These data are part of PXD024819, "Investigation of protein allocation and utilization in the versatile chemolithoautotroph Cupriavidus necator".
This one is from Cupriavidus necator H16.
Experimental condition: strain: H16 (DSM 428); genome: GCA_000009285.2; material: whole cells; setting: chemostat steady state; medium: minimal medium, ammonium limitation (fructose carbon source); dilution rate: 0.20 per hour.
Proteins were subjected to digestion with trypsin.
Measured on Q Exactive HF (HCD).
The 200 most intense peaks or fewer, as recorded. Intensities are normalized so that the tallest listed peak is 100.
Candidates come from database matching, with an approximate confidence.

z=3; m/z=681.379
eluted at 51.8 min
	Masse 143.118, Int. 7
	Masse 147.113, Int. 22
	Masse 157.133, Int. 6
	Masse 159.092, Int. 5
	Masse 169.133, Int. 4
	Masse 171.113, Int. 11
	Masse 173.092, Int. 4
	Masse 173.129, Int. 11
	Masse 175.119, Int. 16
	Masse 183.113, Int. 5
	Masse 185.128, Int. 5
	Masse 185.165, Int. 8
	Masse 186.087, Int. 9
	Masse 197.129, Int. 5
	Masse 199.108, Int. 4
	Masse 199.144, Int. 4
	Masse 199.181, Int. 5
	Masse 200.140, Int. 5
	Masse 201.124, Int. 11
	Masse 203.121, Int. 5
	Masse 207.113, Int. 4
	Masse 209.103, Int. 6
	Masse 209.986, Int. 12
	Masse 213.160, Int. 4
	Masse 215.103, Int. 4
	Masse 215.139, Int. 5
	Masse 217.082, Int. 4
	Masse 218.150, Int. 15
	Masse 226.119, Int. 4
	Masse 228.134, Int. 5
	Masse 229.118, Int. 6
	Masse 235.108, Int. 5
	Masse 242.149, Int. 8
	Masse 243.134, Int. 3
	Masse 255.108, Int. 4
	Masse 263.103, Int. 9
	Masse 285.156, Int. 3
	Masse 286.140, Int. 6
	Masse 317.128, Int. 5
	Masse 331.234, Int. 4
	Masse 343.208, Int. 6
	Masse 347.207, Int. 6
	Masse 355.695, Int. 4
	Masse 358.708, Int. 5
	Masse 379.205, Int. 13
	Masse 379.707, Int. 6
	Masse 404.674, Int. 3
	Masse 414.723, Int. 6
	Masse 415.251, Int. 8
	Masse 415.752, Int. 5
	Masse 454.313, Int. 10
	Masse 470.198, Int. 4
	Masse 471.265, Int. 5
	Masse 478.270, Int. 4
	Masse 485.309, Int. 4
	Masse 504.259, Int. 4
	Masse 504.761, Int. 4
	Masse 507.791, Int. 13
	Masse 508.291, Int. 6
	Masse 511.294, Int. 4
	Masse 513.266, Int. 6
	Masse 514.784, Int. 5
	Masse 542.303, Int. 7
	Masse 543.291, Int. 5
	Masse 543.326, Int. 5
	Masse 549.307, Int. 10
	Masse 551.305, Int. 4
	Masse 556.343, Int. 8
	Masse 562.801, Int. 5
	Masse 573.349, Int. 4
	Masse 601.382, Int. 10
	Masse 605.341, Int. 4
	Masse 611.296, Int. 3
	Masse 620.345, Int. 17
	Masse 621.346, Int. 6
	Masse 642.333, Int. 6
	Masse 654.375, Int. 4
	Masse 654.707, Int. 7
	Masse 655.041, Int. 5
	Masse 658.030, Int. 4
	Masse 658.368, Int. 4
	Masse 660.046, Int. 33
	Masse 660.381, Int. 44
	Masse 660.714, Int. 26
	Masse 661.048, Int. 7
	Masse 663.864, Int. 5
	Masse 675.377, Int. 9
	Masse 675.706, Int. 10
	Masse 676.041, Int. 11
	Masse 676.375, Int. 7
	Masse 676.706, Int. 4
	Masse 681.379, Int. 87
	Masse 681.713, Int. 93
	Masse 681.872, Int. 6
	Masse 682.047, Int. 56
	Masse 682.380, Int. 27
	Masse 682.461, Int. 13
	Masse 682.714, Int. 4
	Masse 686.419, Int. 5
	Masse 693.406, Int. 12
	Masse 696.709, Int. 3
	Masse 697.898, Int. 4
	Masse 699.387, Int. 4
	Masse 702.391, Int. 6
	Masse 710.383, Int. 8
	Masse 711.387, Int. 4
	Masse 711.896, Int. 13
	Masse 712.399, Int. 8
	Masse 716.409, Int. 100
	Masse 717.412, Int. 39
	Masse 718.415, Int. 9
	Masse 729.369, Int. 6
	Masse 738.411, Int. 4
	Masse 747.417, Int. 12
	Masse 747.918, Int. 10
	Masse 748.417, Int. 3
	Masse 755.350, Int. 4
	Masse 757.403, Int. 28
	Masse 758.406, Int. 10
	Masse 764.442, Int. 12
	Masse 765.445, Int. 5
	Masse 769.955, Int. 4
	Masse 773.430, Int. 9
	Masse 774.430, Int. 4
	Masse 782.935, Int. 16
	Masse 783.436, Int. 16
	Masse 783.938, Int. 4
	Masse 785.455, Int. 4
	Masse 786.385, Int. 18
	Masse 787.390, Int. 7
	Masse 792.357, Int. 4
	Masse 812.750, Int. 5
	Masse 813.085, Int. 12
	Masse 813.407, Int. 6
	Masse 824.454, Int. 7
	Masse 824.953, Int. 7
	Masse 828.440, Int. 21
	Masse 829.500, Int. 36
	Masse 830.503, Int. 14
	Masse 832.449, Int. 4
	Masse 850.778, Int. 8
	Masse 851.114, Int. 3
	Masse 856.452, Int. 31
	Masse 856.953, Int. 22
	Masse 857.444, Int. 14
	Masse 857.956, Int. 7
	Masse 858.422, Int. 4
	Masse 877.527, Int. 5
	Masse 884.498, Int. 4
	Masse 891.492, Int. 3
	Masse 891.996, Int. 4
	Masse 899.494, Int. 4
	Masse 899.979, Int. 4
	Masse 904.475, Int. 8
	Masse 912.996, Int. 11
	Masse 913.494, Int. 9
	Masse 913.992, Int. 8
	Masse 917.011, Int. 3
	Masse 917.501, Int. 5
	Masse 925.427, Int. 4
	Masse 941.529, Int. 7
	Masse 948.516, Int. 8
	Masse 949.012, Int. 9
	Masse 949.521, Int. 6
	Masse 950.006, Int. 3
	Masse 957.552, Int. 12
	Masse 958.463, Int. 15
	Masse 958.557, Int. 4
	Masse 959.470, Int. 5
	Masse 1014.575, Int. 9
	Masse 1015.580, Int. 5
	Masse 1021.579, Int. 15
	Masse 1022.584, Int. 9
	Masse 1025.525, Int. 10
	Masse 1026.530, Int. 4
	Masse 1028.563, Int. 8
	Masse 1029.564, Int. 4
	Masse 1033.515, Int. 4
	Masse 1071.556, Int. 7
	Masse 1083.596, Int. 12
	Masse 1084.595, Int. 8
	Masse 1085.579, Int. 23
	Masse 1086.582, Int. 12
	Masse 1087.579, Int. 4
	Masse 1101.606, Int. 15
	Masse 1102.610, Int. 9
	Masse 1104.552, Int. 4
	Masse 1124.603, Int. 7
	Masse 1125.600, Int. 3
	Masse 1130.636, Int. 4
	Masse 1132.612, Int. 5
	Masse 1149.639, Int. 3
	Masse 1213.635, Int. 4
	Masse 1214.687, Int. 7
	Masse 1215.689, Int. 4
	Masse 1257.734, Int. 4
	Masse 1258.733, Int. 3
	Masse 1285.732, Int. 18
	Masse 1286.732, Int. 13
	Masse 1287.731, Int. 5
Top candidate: RLALFDIQGSLAHAAM(+15.99)LAK
ID confidence: 99%
Formula: C91H152N26O25S
Matched intensity: 72%
Protein match: Argininosuccinate lyase (argH, Q0K7M0)
Precursor neutral mass: 2041.115 Da
Order not shown by the fragments: R1-L4
Peak assignments:
* 716.409 = b6
* 681.713 = parent^3 iso1
* 681.379 = parent^3
* 682.047 = parent^3 iso2
* 660.381 = parent-CH4SO^3 iso1
* 717.412 = b6 iso1
* 829.500 = b7
* 660.046 = parent-CH4SO^3
* 856.452 = b16^2
* 757.403 = y7
* 682.380 = parent^3 iso3
* 660.714 = parent-CH4SO^3 iso2
* 1085.579 = y11
* 856.953 = b16^2 iso1
* 147.113 = y1
* 828.440 = y8
* 1285.732 = b12
* 620.345 = y6
* 783.436 = b15^2 iso1
* 782.935 = b15^2
* 218.150 = y2
* 1101.606 = b10
* 1021.579 = y11-CH4SO
* 830.503 = b7 iso1
* 507.791 = b9^2
* 1286.732 = b12 iso1
* 379.205 = y7^2
* 711.896 = b13^2
* 693.406 = y7-CH4SO
* 1083.596 = b10-H2O
* 1086.582 = y11 iso1
* 747.417 = b14^2
* 957.552 = b8
* 764.442 = y8-CH4SO
* 201.124 = y2-NH3
* 912.996 = b17^2
* 676.041 = parent-H2O^3 iso2
* 454.313 = b4
* 549.307 = y5
* 675.706 = parent-H2O^3 iso1
* 758.406 = y7 iso1
* 601.382 = b5
* 747.918 = b14^2 iso1
* 718.415 = b6 iso2
* 1102.610 = b10 iso1
* 949.012 = b18^2 iso1
* 263.103 = internal FD
* 913.494 = b17^2 iso1
* 1022.584 = y11-CH4SO iso1
* 675.377 = parent-H2O^3
* 1014.575 = b9
* 186.087 = internal QG
* 712.399 = b13^2 iso1
* 415.251 = b7^2
* 242.149 = internal IQ
* 948.516 = b18^2
* 913.992 = b17^2 iso2
* 904.475 = b17-NH3^2
* 1028.563 = y10
* 1084.595 = b10-H2O iso1
* 556.343 = y6-CH4SO
* 661.048 = parent-CH4SO^3 iso3
* 941.529 = y9
* 542.303 = b10-H2O^2
* 676.375 = parent-H2O^3 iso3
* 1214.687 = b11
* 508.291 = b9^2 iso1
* 621.346 = y6 iso1
* 157.133 = internal LA-CO
* 209.103 = internal AH
* 414.723 = y8^2
* 347.207 = y7-CH4SO^2
* 229.118 = internal DI
* 949.521 = b18^2 iso2
* 379.707 = y7^2 iso1
* 514.784 = y10^2
* 877.527 = y9-CH4SO
* 185.128 = internal LA
* 765.445 = y8-CH4SO iso1
* 358.708 = b6^2
* 235.108 = internal FD-CO
* 1287.731 = b12 iso2
* 543.291 = y11^2
* 663.864 = y13^2
* 200.140 = y2-H2O
* 415.752 = b7^2 iso1
* 1015.580 = b9 iso1
* 471.265 = y9^2
* 331.234 = y3
* 783.938 = b15^2 iso2
* 551.305 = b10^2
* 1257.734 = a12
* 1213.635 = y12
* 738.411 = b14-H2O^2
* 1029.564 = y10 iso1
* 478.270 = y4
* 511.294 = y11-CH4SO^2
* 485.309 = y5-CH4SO
* 699.387 = b6-NH3
* 1215.689 = b11 iso1
* 1087.579 = y11 iso2
* 958.557 = b8 iso1
* 1258.733 = a12 iso1
* 748.417 = b14^2 iso2
* 1149.639 = y12-CH4SO
Probably co-isolated: AGVKPEQVSEVIMGQVLTAGSGQNPAR, 4+, precursor 681.61. Ions: y1 175.119, b3 228.134, y3 343.208, y6 642.333, b7 710.383, y7 729.369, y8 786.385, b10 1025.525, y11 1071.556, b11 1124.603